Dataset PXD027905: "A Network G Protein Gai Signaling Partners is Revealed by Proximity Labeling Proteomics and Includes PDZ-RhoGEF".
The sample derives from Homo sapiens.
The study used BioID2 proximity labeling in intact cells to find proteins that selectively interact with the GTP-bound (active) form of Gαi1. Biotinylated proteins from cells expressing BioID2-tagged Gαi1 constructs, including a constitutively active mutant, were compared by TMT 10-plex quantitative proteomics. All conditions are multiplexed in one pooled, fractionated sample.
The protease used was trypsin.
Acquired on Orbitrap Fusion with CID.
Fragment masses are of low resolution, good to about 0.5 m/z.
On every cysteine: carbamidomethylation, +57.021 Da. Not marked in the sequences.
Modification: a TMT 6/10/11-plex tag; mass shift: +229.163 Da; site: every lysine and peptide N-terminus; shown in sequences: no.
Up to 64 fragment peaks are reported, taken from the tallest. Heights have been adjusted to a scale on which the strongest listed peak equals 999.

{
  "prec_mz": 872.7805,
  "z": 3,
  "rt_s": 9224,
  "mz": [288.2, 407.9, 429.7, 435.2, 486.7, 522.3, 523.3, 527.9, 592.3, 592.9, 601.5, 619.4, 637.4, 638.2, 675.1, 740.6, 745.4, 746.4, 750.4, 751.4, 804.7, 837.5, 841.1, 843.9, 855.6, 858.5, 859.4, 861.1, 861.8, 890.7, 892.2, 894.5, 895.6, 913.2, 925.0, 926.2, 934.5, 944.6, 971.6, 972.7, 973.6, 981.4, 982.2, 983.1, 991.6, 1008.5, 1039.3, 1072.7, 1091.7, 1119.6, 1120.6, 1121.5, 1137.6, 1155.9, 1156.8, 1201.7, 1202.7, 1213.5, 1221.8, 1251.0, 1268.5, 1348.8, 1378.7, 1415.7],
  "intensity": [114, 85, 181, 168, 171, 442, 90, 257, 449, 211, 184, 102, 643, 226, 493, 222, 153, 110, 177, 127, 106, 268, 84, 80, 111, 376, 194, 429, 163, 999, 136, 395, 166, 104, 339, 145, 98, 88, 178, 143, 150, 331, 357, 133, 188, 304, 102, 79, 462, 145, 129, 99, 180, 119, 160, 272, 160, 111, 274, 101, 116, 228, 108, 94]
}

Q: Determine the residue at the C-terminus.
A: Arginine, i.e. R.

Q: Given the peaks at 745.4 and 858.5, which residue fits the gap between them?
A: The gap equals 113.1 and corresponds to leucine or isoleucine (L/I), which has a residue mass of 113.1.

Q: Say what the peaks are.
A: 288.2 -> y2 +LR, 435.2 -> y3 +F, 522.3 -> y4 +S, 637.4 -> y5 +D, 750.4 -> y6 +L, 837.5 -> y7 +S, 894.5 -> y8 +G, 1008.5 -> y9 +N, 1137.6 -> y10 +E, 1268.5 -> y11 +M, 1415.7 -> y12 +F, 745.4 -> b5, 858.5 -> b6 +I, 971.6 -> b7 +I, 1072.7 -> b8 +T, 1201.7 -> b9 +E, 1348.8 -> b10 +F, 675.1 -> b10++, 740.6 -> b11++ +M, 861.8 -> b13++ +EN, 890.7 -> b14++ +G, 1091.7 -> b18++, 1221.8 -> b20++ +FL, 619.4 -> y5-H2O, 925.0 -> b15-H2O++, 981.4 -> b16-H2O++, 1039.3 -> b17-H2O++, 523.3 -> y4 13C, 638.2 -> y5 13C, 859.4 -> b6 13C, 895.6 -> y8 13C, 1202.7 -> b9 13C

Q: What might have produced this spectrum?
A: STPVMIITEFMENGSLDSFLR
Conf.: firm

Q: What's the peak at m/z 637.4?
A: The ion y5 accounts for m/z 637.4: the last 5 residues (DSFLR), charge 1+.

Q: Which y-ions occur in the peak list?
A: y2, y3, y4, y5, y6, y7, y8, y9, y10, y11 and y12.